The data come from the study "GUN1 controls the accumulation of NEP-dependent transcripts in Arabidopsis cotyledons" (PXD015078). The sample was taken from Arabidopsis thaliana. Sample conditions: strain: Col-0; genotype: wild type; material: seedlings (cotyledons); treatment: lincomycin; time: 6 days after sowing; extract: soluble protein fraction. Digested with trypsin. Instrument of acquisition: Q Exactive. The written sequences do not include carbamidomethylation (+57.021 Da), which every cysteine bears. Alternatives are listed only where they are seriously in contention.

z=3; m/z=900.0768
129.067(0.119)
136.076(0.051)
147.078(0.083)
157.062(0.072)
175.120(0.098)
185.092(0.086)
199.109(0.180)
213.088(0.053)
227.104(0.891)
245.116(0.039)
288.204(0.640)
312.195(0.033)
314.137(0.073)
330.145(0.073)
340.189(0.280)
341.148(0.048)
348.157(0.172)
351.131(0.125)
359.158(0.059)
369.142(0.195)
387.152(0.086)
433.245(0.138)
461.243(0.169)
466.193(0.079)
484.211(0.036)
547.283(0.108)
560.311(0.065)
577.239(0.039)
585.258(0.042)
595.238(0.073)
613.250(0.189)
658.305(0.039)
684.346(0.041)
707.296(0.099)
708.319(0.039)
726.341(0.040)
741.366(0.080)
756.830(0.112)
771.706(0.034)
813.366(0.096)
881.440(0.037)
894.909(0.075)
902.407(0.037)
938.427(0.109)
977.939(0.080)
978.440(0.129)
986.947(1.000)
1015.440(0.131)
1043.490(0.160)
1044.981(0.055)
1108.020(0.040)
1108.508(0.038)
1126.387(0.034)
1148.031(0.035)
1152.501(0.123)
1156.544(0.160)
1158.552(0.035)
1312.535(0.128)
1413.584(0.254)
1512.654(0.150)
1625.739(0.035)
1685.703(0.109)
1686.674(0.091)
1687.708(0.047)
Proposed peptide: [Gln->pyro-Glu]-QTSSPELPSYIVTCHNCGHGSDLR (prob. 99%)
Precursor mass error: +6.5 ppm | Backbone bonds with an ion: 18 of 23 | Observed mass: 2697.209 Da
Peak annotations:
129.067(0.119) = none
136.076(0.051) = immonium Y
147.078(0.083) = none
157.062(0.072) = none
175.120(0.098) = y1
185.092(0.086) = a2
199.109(0.180) = int(PE-28)
213.088(0.053) = b2
227.104(0.891) = int(PE)
245.116(0.039) = none
288.204(0.640) = y2
312.195(0.033) = none
314.137(0.073) = int(SPE)
330.145(0.073) = int(PSY-18)
340.189(0.280) = int(PEL)
341.148(0.048) = none
348.157(0.172) = int(PSY)
351.131(0.125) = none
359.158(0.059) = a4
369.142(0.195) = b4-18
387.152(0.086) = b4
433.245(0.138) = none
461.243(0.169) = int(LPSY)
466.193(0.079) = b5-18
484.211(0.036) = b5
547.283(0.108) = y5
560.311(0.065) = int(PSYIV)
577.239(0.039) = none
585.258(0.042) = a6
595.238(0.073) = b6-18
613.250(0.189) = b6
658.305(0.039) = none
684.346(0.041) = y6
707.296(0.099) = y12^2
708.319(0.039) = b7-18
726.341(0.040) = b7
741.366(0.080) = y7
756.830(0.112) = y13^2
771.706(0.034) = none
813.366(0.096) = y14^2
881.440(0.037) = none
894.909(0.075) = y15^2
902.407(0.037) = none
938.427(0.109) = y16^2
977.939(0.080) = y17-18^2
978.440(0.129) = y17-17^2
986.947(1.000) = y17^2
1015.440(0.131) = y9
1043.490(0.160) = y18^2
1044.981(0.055) = none
1108.020(0.040) = y19^2
1108.508(0.038) = none
1126.387(0.034) = none
1148.031(0.035) = y20-17^2
1152.501(0.123) = y10
1156.544(0.160) = y20^2
1158.552(0.035) = none
1312.535(0.128) = y11
1413.584(0.254) = y12
1512.654(0.150) = y13
1625.739(0.035) = y14
1685.703(0.109) = none
1686.674(0.091) = none
1687.708(0.047) = none